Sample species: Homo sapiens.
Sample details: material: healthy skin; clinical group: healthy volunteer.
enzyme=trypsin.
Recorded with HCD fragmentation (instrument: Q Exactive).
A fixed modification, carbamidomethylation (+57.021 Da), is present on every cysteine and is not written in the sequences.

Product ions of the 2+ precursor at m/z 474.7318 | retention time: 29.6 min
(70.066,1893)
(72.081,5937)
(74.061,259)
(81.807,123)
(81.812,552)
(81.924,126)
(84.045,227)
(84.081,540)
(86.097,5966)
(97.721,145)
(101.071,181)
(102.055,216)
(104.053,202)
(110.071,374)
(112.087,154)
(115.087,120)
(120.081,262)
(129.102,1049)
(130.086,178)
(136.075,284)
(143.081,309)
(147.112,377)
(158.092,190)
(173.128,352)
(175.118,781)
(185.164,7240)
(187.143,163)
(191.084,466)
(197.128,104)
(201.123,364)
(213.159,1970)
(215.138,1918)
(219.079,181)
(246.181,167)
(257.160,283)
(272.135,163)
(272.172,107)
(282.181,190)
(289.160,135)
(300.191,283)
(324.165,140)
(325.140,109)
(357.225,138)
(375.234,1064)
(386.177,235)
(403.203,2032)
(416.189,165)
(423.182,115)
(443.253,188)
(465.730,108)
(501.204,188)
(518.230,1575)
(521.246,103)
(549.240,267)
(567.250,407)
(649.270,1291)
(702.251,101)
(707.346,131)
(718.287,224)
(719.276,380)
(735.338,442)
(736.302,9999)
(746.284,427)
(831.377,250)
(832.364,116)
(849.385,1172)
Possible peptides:
  VLSMDNNR | confident
Precursor error: -0.4 ppm | Intensity explained: 76% | Backbone bonds with an ion: 7 of 7 | Observed mass: 947.449 Da
Labelled peaks:
736.302 y6
185.164 a2
86.097 immonium L/I
72.081 immonium V
403.203 y3
213.159 b2
518.230 y4
649.270 y5
849.385 y7
175.118 y1
191.084 internal-SM-28
719.276 y6-17
201.123 internal-LS
173.128 internal-LS-28
300.191 b3
831.377 y7-18
386.177 y3-17
718.287 y6-18
104.053 immonium M
158.092 y1-17
282.181 b3-18
501.204 y4-17
219.079 internal-SM
416.189 y7-18^2+
272.135 y2-17
112.087 immonium R-17
289.160 y2
832.364 y7-17
325.140 y5^2+
465.730 prec-18^2+